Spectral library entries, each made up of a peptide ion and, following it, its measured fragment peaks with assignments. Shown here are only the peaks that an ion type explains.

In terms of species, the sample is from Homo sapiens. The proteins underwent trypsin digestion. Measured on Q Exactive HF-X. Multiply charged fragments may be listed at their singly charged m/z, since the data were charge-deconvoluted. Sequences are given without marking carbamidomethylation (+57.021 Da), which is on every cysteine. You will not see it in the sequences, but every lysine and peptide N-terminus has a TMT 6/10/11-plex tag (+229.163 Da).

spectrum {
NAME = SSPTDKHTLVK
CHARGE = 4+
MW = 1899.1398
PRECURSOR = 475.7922
Ion m/z	INTENSITY	label
110.071	527	Imm-H
230.170	510	whole tag
317.202	49	b1
376.275	407	y1
404.234	221	b2
584.322	50	b4-H2O
588.428	296	y3
596.371	62	internal KHT
689.476	156	y4
699.351	38	b5-H2O
717.361	352	b5
808.523	91	y5-H2O
1046.624	140	a6
1056.609	62	b6-H2O
1074.619	1000	b6
1165.781	44	y6-H2O
1183.683	292	a7
1211.678	270	b7
1284.730	73	a8
1294.715	243	b8-H2O
1312.725	126	b8
1900.147	40	precursor
}
Probability: 99%

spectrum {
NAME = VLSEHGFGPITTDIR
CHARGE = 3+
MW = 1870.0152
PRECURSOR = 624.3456
Ion m/z	INTENSITY	label
110.071	1000	Imm-H
120.081	145	Imm-F
155.081	83	internal GP
175.119	223	y1
230.170	334	whole tag
288.203	1000	y2
301.244	65	a1
329.239	127	b1
442.322	115	b2
529.355	190	b3
605.324	118	y5
630.403	184	a4
640.388	78	b4-H2O
658.397	798	b4
767.461	134	a5
777.446	73	b5-H2O
795.456	693	b5
815.463	183	y7
852.477	689	b6
872.484	307	y8
971.551	169	a7
999.545	65	b7
1019.552	109	y9
1056.568	232	b8
1076.573	211	y10
}
Probability: 99%

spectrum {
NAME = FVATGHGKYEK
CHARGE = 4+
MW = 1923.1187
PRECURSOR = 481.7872
Ion m/z	INTENSITY	label
110.071	834	Imm-H
120.081	95	Imm-F
136.076	51	Imm-Y
167.093	55	internal GH-CO
195.088	52	internal GH
230.170	591	whole tag
349.244	52	a1
376.276	272	y1
377.239	227	b1
415.285	46	internal GK
448.312	50	a2
476.307	307	b2
505.319	74	y2
547.345	226	b3
648.393	106	b4
668.382	105	y3
687.400	76	b5-H2O
705.414	253	b5
1025.641	113	y4
1082.662	1000	y5
1219.721	325	y6
1276.743	94	y7
1924.119	126	precursor
}
Probability: 99%